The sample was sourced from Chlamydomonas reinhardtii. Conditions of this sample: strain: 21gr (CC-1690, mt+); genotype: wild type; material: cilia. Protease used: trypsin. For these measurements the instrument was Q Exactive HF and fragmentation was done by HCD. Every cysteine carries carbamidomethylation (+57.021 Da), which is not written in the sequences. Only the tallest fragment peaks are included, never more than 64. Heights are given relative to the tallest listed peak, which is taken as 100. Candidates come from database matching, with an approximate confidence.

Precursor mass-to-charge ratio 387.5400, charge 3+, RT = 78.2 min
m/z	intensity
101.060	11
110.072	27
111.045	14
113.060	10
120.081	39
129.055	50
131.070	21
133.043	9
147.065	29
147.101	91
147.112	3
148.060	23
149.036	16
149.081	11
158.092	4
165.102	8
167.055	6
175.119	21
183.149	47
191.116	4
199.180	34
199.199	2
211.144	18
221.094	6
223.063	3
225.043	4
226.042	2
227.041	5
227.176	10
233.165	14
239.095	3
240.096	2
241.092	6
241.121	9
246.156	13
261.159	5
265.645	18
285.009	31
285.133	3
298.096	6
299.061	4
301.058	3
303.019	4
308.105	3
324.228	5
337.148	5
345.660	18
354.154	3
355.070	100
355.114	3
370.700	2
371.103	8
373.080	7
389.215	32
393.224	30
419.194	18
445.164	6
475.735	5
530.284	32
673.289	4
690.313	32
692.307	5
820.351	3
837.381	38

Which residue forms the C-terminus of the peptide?
R = arginine.

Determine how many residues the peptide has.
The peptide is 9 residues long.

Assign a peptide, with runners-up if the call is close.
PLIFCHFAR
Reliability: firm, 99%

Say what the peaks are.
110.072: imm. H, 120.081: imm. F, 133.043: imm. C(cam), 158.092: y1-NH3, 175.119: y1, 183.149: a2, 211.144: b2, 246.156: y2, 265.645: y4²⁺, 324.228: b3, 337.148: y5-NH3²⁺, 345.660: y5²⁺, 393.224: y3, 419.194: y6²⁺, 445.164: int. FCH, 475.735: y7²⁺, 530.284: y4, 673.289: y5-NH3, 690.313: y5, 820.351: y6-NH3, 837.381: y6

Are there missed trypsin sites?
Missed cleavages: none.

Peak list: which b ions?
b2 and b3.

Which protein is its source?
Dynein alpha chain, flagellar outer arm (ODA11, Q39610), residues 2645 to 2653 (not unique: other genes encoding it, 1).

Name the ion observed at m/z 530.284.
It is y4 at m/z 530.284: the last 4 residues (HFAR), charge 1+.